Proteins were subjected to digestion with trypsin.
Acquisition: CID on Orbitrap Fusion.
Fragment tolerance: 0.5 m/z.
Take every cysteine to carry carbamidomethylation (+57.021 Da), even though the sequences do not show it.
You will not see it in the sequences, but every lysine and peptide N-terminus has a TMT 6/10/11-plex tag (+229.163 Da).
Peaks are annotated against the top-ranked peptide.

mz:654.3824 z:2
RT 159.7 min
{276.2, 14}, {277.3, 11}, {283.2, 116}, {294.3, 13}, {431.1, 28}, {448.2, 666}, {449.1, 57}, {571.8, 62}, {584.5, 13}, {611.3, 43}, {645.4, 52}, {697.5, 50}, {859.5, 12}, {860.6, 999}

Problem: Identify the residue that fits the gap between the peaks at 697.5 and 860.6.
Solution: A residue mass of 163.1, that of tyrosine (Y), matches the observed gap of 163.1.

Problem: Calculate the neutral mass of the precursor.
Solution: 1306.750 Da = 2 × (m/z − 1.00728).

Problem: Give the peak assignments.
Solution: 276.2 is y2-H2O; 294.3 is y2; 431.1 is y4-NH3; 448.2 is y4; 449.1 is y4+i; 611.3 is y5; 645.4 is p-H2O^2; 697.5 is b4; 860.6 is b5

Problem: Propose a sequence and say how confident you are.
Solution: LLQLYPGQF [99%]

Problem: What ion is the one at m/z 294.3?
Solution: At m/z 294.3 the ion is y2, which denotes the last 2 residues (QF), charge 1+.

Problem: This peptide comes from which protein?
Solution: Coiled-coil domain-containing protein 47 (PAPYR_8039, A0ABQ8UEV3), residues 217 to 225.